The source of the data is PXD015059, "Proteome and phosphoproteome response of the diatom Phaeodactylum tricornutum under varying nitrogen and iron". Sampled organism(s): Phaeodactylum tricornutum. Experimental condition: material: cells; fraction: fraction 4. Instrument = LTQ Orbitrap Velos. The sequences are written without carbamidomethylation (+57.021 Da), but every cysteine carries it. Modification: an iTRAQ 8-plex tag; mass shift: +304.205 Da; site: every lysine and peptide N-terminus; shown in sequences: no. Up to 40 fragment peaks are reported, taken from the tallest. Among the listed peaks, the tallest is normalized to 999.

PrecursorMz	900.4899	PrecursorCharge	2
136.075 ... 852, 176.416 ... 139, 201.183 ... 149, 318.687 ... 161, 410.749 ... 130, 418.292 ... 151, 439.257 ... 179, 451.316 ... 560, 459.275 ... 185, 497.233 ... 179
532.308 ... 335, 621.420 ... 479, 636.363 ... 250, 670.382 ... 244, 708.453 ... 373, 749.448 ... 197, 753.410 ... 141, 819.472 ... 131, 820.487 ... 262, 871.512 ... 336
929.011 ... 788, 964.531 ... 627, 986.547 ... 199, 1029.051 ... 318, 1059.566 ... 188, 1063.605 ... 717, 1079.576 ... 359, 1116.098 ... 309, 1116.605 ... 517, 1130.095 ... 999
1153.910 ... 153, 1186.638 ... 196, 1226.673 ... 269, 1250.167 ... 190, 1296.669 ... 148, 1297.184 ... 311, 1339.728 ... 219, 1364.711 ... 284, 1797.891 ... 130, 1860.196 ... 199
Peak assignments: -
Candidate sequences: none found
Neutral mass: 1798.965 Da